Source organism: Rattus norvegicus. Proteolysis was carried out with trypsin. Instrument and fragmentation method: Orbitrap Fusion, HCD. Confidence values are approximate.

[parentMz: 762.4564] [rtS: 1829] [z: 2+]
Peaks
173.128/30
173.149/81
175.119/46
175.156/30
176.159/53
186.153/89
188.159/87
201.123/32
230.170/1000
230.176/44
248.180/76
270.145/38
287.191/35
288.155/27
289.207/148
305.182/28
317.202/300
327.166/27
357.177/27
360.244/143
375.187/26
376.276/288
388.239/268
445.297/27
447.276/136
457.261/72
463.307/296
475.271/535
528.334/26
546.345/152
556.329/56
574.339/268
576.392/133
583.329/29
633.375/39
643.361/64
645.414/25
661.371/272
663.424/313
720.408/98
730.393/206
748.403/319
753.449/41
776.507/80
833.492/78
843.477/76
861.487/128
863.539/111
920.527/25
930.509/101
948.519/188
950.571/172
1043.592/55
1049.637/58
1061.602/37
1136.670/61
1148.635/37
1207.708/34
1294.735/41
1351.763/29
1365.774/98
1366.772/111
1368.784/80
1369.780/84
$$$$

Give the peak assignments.
internal SI-CO 173.128; internal SI 201.123; intact tag 230.170; internal SSI-H2O 270.145; internal SSI 288.155; a1 289.207; b1 317.202; a2 360.244; internal SSIS 375.187; y1 376.276; b2 388.239; y2-H2O 445.297; a3 447.276; b3-H2O 457.261; y2 463.307; b3 475.271; a4 546.345; b4-H2O 556.329; b4 574.339; y3 576.392; a5 633.375; b5-H2O 643.361; y4-H2O 645.414; b5 661.371; y4 663.424; a6 720.408; b6-H2O 730.393; b6 748.403; p-H2O++ 753.449; y5 776.507; a7 833.492; b7-H2O 843.477; b7 861.487; y6 863.539; a8 920.527; b8-H2O 930.509; b8 948.519; y7 950.571; b9-H2O 1043.592; y8 1049.637; b9 1061.602; y9 1136.670; b10 1148.635; y10 1207.708

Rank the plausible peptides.
1) (+229.16)-SASVSSISLSK(+229.16) | 99%

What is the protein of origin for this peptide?
Son of sevenless homolog 1 (Drosophila) (Sos1, A6H9Q3), residues 1118 to 1128.

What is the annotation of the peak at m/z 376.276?
Peak m/z 376.276 -> y1: the last residue (K), charge 1+.

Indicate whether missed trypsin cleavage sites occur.
Zero.